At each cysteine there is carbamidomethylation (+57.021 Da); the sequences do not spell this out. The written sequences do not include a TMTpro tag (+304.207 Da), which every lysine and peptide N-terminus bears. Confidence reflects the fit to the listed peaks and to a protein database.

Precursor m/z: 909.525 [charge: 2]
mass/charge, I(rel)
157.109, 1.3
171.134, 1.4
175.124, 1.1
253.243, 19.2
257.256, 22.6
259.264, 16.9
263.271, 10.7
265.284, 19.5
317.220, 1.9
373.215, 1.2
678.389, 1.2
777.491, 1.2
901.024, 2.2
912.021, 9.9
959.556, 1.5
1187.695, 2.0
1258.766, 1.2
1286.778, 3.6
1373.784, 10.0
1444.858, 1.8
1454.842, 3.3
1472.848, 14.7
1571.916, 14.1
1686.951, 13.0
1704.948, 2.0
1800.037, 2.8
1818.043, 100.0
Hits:
* AFRVPTPNVSVVDL [likely, 80%]
* something unlisted [unlikely, 20%]
Peak assignments:
m/z 1187.695: b(8)
m/z 1286.778: b(9)
m/z 1373.784: b(10)
m/z 1472.848: b(11)
m/z 1571.916: b(12)
m/z 1686.951: b(13)
m/z 959.556: b(6)-NH3
m/z 678.389: b(10)-H2O(2+)
m/z 1454.842: b(11)-H2O
m/z 1258.766: a(9)
m/z 1444.858: a(11)
m/z 901.024: parent-NH3(2+)
m/z 1818.043: parent

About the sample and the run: The sample under study is from Cricetulus griseus. Experimental condition: run type: fraction series; strain: CHO-K1 GS; material: cells; extract: tryptic peptides, high pH reversed-phase fraction; fraction: fraction 4. Proteins were cut into peptides with trypsin. Which instrument? timsTOF Pro.